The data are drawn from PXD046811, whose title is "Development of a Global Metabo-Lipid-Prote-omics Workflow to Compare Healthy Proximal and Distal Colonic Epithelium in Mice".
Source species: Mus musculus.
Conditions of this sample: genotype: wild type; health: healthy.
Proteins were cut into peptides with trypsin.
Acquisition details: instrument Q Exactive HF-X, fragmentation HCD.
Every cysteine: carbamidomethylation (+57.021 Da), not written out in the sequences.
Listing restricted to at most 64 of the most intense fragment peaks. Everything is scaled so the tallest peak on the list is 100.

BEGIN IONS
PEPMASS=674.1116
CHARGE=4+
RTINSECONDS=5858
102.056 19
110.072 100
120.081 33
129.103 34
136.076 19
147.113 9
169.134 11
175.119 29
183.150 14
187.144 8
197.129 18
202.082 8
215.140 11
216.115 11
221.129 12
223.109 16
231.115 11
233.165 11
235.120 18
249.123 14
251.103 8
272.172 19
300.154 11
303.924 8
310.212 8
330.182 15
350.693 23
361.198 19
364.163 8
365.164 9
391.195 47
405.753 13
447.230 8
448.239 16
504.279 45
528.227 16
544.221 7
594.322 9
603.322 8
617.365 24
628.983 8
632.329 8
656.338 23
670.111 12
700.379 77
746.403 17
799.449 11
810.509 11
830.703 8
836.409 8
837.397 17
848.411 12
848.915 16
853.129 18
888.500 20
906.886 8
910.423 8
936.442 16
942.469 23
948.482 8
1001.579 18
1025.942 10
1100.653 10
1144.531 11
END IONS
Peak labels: 175.119 is y(1) +R, 361.198 is y(2) +W, 603.322 is y(4) +LE, 700.379 is y(5) +P, 350.693 is y(5)++, 799.449 is y(6) +V, 1144.531 is y(9) +DDD, 837.397 is y(14)++, 942.469 is y(16)++ +PL, 235.120 is b(2) +HP, 810.509 is b(7), 405.753 is b(7)++, 632.329 is b(17)+++, 310.212 is int. PVL, 102.056 is imm. E, 110.072 is imm. H
Suggested sequence: HPVLLLHPLGGWTKDDDVPLEWR (90%)
PTMs: none; Molecular formula: C126H189N33O33; Precursor mass error: +1.8 ppm; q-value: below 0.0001; Measured neutral mass: 2692.417 Da; Order not shown by the fragments: H1-P2, V3-H7, P8-L9, G10-K14, L20-E21
Looks chimeric with: EDTEEHHLRDYFEEYGKIDTIEIITDR/5 at m/z 674.12, with 391.195 is y(3), 504.279 is y(4), 617.365 is y(5), 746.403 is y(6)